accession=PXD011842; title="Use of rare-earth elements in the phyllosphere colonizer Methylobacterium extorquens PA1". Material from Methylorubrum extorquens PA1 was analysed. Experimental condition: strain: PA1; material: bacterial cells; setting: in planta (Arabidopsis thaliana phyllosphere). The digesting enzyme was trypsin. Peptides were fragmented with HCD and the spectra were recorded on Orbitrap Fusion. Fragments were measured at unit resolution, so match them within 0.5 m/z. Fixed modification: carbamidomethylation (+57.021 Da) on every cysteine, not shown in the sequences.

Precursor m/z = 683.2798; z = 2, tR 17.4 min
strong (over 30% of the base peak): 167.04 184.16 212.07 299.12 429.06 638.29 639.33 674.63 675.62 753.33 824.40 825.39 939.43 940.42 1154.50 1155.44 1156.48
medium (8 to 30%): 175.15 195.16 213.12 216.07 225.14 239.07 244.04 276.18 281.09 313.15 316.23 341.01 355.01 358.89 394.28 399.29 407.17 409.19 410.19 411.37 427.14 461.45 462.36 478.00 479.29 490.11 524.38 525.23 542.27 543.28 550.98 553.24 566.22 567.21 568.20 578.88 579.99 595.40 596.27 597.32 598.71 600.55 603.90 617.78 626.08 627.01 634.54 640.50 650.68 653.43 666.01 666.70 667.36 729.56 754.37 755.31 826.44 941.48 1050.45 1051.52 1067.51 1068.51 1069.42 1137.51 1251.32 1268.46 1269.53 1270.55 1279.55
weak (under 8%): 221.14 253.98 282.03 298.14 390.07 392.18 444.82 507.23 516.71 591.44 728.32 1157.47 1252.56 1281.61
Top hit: PNSQDADACMTR (confidence 99%)
PTMs: only the fixed ones
Molecular formula: C51H84N18O22S2
Theoretical neutral mass: 1364.5449 Da
Mass error: +0.1 ppm
Share of listed intensity explained: 53%
Bonds covered: 11 of 11
Protein match: 3',5'-cyclic-nucleotide phosphodiesterase (KEC54_04695, A0A1P8QJZ2)
Species: Methylorubrum extorquens
Neutral mass: 1364.545 Da
Specificity: one end was not made by the enzyme
Residues the ladder does not order: none
Labelled peaks:
* 175.15 = y1
* 184.16 = a2
* 195.16 = b2-NH3
* 212.07 = b2
* 276.18 = y2
* 281.09 = b3-H2O
* 299.12 = b3
* 390.07 = y3-NH3
* 399.29 = a4
* 407.17 = y3
* 409.19 = b4-H2O
* 410.19 = b4-NH3
* 427.14 = b4
* 525.23 = b5-NH3
* 542.27 = b5
* 543.28 = b5 iso1
* 567.21 = y4
* 568.20 = y4 iso1
* 596.27 = b6-NH3
* 638.29 = y5
* 639.33 = y5 iso1
* 674.63 = prec-H2O^2+
* 728.32 = b7
* 753.33 = y6
* 754.37 = y6 iso1
* 824.40 = y7
* 825.39 = y7 iso1
* 939.43 = y8
* 1050.45 = y9-NH3
* 1067.51 = y9
* 1068.51 = y9 iso1
* 1154.50 = y10
* 1268.46 = y11
* 1269.53 = y11 iso1